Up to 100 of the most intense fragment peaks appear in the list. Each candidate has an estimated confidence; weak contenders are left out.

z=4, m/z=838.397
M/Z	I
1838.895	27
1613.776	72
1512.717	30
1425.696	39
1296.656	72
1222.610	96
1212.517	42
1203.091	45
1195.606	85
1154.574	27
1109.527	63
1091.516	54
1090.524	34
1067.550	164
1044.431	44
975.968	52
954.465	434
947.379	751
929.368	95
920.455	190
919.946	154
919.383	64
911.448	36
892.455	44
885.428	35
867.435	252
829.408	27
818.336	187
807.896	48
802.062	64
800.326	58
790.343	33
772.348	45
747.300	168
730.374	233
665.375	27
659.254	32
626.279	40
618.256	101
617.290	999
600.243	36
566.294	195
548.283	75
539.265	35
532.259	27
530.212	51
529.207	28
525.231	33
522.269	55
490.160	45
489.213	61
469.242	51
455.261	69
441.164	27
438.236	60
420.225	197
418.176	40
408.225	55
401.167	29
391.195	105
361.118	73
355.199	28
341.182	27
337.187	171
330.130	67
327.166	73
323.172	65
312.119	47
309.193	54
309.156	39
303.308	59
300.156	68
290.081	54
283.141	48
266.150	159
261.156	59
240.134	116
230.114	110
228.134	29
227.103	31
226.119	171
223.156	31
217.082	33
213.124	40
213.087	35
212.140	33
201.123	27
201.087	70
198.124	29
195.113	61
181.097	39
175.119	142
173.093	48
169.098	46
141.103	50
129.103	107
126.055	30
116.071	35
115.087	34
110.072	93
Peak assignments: 175.119 is y1; 391.195 is y3; 617.290 is y5; 730.374 is y6; 867.435 is y7; 954.465 is y8; 1067.550 is y9; 1195.606 is y10; 1296.656 is y11; 1425.696 is y12; 1613.776 is y14; 1838.895 is y16; 919.946 is y16 2+; 802.062 is y22 3+; 418.176 is b3; 489.213 is b4; 618.256 is b5; 747.300 is b6; 818.336 is b7; 947.379 is b8; 1044.431 is b9; 1212.517 is b11; 600.243 is b5-H2O; 800.326 is b7-H2O; 929.368 is b8-H2O; 790.343 is a7; 919.383 is a8; 141.103 is internal-PA-CO; 169.098 is internal-PA; 173.093 is internal-AT; 195.113 is internal-PP; 198.124 is internal-QP-CO; 201.087 is internal-EA; 201.123 is internal-IS; 217.082 is internal-SE; 226.119 is internal-QP; 227.103 is internal-EP; 230.114 is internal-TQ; 240.134 is internal-PAA; 266.150 is internal-PPA; 290.081 is internal-C[Carbamidomethyl]E; 309.156 is internal-TQP-H2O; 312.119 is internal-EAE-H2O; 327.166 is internal-TQP; 330.130 is internal-EAE; 337.187 is internal-PPAA; 341.182 is internal-PAAT; 361.118 is internal-C[Carbamidomethyl]EA; 401.167 is internal-AEEA; 438.236 is internal-PPAAT; 469.242 is internal-PAATQ; 490.160 is internal-C[Carbamidomethyl]EAE; 566.294 is internal-PPAATQ; 110.072 is immonium H; 920.455 is y16 2+ 13C
Hits:
* KC[Carbamidomethyl]EAEEAEPPAATQPQTSETQISHLPESER (firm, 99%)
Modified residues: carbamidomethylation on C2; Matched intensity: 75%; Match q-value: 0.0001; Source protein: MKIAA0670 protein (Acin1, Q80TU6); Position in protein: 672-701; Species: Mus musculus; Measured neutral mass: 3349.559 Da; Stretches of unproven order: K1-E3, P10-A11, A12-Q14, P15-Q16, T17-S18, P26-E27, S28-E29

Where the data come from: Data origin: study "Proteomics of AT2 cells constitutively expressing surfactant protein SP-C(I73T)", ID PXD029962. The sample under study is from Mus musculus. Sample details: strain: C57BL/6J; material: isolated lung alveolar type 2 cells; genotype: wild type (WT/CreERT). Proteins were cut into peptides with trypsin. The instrument in this experiment was Q Exactive HF; ions were fragmented by HCD.